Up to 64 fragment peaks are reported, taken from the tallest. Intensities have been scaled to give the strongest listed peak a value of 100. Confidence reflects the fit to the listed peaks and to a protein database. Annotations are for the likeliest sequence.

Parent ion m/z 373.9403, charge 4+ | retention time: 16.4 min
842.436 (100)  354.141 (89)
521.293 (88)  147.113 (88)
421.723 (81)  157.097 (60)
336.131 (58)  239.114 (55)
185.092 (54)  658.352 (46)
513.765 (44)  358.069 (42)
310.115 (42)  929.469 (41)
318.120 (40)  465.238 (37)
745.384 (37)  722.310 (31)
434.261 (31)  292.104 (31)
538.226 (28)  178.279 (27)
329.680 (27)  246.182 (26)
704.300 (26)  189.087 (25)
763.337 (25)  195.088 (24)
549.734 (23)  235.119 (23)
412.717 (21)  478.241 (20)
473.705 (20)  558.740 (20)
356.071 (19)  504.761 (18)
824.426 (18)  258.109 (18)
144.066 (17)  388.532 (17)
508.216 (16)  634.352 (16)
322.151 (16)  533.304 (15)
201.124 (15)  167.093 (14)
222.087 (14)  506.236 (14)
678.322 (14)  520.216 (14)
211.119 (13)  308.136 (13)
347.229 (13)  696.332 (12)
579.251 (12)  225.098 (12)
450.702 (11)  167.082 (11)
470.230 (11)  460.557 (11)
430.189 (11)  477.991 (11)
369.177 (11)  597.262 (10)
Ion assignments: 147.113 y1; 157.097 internal-PS-CO; 167.082 internal-PS-H2O; 185.092 internal-PS; 189.087 internal-ST; 201.124 a2; 211.119 internal-TH-CO; 225.098 internal-SH; 235.119 internal-HP; 239.114 internal-TH; 246.182 y2; 322.151 internal-HPS; 329.680 y6^2; 336.131 internal-DTH-H2O; 347.229 y3; 354.141 internal-DTH; 369.177 internal-PSPS; 388.532 y11^3; 412.717 y8-H2O^2; 421.723 y8^2; 434.261 y4; 460.557 y13^3; 465.238 y9^2; 504.761 y10-H2O^2; 506.236 internal-PSPSH; 513.765 y10^2; 521.293 y5; 597.262 internal-PSHSST; 658.352 y6; 745.384 y7; 824.426 y8-H2O; 842.436 y8; 929.469 y9
Likeliest peptide: IDTHPSPSHSSTVK
ID confidence: 99%
Other possibilities: none
Modified residues: none
Elemental formula: C63H101N19O23
Share of listed intensity explained: 65%
Bond coverage: 12 of 13
Protein match: THO complex subunit 2 (THOC2, Q8NI27)
Organism: Homo sapiens
Order not fixed by the main ion series: D2-T3

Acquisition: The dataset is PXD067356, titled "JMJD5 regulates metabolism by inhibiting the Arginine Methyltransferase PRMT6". The study's record names Homo sapiens and Mus musculus. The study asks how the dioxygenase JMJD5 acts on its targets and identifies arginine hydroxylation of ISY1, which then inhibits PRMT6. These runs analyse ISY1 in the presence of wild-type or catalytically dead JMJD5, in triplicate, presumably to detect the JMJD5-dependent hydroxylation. Recorded for this sample: genotype: JMJD5 wild type. Cleaved with trypsin. Acquisition: HCD on Orbitrap Fusion Lumos.